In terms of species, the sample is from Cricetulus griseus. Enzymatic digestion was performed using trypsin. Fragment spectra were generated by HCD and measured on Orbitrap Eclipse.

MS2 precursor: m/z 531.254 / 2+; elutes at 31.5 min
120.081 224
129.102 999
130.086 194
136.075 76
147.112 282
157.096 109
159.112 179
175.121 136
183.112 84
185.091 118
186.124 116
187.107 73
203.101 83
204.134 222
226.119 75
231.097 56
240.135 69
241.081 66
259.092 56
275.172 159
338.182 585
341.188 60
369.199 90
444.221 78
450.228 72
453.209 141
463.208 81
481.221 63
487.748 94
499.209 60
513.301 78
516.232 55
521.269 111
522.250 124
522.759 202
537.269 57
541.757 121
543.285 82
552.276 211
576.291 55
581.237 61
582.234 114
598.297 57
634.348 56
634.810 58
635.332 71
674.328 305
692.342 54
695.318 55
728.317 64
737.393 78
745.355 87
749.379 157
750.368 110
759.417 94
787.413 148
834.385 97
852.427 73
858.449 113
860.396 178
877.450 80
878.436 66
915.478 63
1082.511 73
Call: QVEELC(+57.02)QR
Estimated probability: 0.90
Modified residues: carbamidomethylation on C6 | Molecular formula: C42H72N14O16S | Monoisotopic mass: 1060.4971 Da | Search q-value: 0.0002 | Measured neutral mass: 1060.493 Da | Order taken from the database: Q1-V2, C6-Q7
Explained peaks: 175.121 = y1, 522.250 = p-H2O²⁺, 834.385 = y6, 463.208 = y3, 576.291 = y4